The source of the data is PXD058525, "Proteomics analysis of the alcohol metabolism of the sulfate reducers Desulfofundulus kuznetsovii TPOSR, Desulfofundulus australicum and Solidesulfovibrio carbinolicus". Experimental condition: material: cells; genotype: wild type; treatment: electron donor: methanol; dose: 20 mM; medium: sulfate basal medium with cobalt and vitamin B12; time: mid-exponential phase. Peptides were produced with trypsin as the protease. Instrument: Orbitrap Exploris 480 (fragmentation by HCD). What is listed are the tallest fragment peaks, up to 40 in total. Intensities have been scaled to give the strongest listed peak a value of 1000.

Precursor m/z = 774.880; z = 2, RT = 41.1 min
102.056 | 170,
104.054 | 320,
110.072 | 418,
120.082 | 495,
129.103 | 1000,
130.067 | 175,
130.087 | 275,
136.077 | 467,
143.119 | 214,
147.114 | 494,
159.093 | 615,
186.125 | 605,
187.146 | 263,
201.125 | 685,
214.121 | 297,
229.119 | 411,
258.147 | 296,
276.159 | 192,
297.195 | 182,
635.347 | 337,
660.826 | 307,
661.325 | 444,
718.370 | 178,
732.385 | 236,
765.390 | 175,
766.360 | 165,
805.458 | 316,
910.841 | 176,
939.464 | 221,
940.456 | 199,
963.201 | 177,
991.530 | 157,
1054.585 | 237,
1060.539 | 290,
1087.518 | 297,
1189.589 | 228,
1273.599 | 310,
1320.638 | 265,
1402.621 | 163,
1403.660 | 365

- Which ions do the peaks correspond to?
  102.056 immonium E | 104.054 immonium M | 129.103 y1-H2O+ | 130.087 y1-NH3+ | 147.114 y1+ | 159.093 immonium W | 201.125 a2+ | 229.119 b2+ | 258.147 y2-H2O+ | 276.159 y2+ | 660.826 y10++ | 661.325 y10++ isotope | 766.360 precursor-NH3++ | 1060.539 y8+ | 1087.518 b9+ | 1189.589 y9+ | 1273.599 b10+ | 1320.638 y10+ | 1402.621 b11+

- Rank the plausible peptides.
  DIMEEARELWEK
Match probability: 0.99

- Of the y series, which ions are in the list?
  y1, y2, y8, y9 and y10.